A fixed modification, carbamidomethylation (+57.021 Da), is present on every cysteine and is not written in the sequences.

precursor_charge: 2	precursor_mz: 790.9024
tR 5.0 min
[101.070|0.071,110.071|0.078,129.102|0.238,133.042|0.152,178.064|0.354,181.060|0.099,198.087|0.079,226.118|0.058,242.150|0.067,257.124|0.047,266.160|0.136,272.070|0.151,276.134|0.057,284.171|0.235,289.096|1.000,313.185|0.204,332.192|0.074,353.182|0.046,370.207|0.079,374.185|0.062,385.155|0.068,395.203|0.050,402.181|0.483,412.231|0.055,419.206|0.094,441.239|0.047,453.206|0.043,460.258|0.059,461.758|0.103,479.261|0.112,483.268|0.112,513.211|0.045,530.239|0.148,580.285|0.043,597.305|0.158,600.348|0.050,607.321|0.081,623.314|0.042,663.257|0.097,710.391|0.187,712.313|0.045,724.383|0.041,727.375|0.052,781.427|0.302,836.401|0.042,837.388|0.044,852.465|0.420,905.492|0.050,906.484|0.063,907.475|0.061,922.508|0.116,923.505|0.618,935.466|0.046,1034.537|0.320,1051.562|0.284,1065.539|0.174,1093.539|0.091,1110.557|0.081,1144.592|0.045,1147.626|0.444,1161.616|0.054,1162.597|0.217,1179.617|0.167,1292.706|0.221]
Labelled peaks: 101.07 is imm Q; 110.07 is imm H; 129.10 is y1-H2O; 133.04 is a1; 242.15 is QL internal; 257.12 is QQ internal; 266.16 is y2-H2O; 272.07 is b2-NH3; 284.17 is y2; 289.10 is b2; 370.21 is QLQ internal; 374.19 is a3; 385.16 is b3-NH3; 395.20 is y3-NH3; 402.18 is b3; 412.23 is y3; 483.27 is y4; 513.21 is b4-NH3; 530.24 is b4; 580.29 is y5-NH3; 597.31 is y5; 710.39 is y6; 712.31 is b6-NH3; 781.43 is y7; 852.47 is y8; 906.48 is y9-NH3; 923.51 is y9; 1034.54 is y10-NH3; 1051.56 is y10; 1162.60 is y11-NH3; 1179.62 is y11; 1292.71 is y12
Rank 1: CQLQQAAALNAQHK - 99%
Precursor error: +0.8 ppm | Explained intensity: 68% | Bonds covered: 11 of 13 | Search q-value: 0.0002 | Neutral mass: 1579.790 Da
Likely co-fragmented peptide: RPEPAGGGNVSAKPGAPPQPAVSAR [z=3] - 600.35 is y6; 836.40 is b9; 922.51 is y9; 935.47 is b10; 1093.54 is b12; 1147.63 is y12

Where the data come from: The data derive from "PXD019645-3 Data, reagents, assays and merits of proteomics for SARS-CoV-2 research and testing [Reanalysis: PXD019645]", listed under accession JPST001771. The sample: material: cells. Digestion enzyme: trypsin. Acquisition was done on Orbitrap Fusion Lumos.